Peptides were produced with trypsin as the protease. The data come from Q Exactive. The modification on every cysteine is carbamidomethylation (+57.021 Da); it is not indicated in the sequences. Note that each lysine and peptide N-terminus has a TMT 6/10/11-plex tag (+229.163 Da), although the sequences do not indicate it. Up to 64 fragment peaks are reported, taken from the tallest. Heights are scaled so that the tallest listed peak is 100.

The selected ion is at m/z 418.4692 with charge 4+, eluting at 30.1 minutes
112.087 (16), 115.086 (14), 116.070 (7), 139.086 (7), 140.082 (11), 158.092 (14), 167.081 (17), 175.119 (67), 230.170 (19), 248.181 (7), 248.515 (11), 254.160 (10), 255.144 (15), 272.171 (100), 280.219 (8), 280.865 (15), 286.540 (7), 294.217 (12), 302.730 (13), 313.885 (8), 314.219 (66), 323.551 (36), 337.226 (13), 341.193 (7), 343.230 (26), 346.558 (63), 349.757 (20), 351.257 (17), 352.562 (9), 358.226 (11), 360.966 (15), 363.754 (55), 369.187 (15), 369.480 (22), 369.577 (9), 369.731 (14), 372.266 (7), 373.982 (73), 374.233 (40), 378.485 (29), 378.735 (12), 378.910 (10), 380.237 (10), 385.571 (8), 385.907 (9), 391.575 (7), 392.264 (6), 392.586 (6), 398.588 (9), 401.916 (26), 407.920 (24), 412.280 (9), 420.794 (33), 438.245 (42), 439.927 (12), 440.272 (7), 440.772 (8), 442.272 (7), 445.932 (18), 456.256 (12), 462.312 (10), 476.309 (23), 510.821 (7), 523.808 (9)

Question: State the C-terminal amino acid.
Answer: Arginine, written R.

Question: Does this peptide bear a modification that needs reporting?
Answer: Yes: phosphorylation on S5 and phosphorylation on S7.

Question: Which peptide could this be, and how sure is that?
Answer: KRPQS(ph)PS(ph)PR 0.99

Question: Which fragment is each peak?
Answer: 112.09 = imm. R-NH3; 158.09 = y1-NH3; 175.12 = y1; 230.17 = cleaved tag; 248.52 = b2+++; 254.16 = y2-H2O; 255.14 = y2-NH3; 272.17 = y2; 280.87 = b3+++; 294.22 = b1++; 323.55 = b4+++; 341.19 = y3-H3PO4; 363.75 = b2-NH3++; 372.27 = b2++; 412.28 = b3-NH3++; 420.79 = b3++; 438.25 = y4-H3PO4; 476.31 = b4-NH3++

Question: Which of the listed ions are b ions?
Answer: b1, b2, b3 and b4.

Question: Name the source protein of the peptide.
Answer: Protein SCAF11 (SCAF11, Q99590), residues 812 to 820.

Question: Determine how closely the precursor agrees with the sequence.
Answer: The error is +0.3 ppm, given a calculated m/z of 418.4691.

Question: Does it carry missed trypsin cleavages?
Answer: 1 (after K1).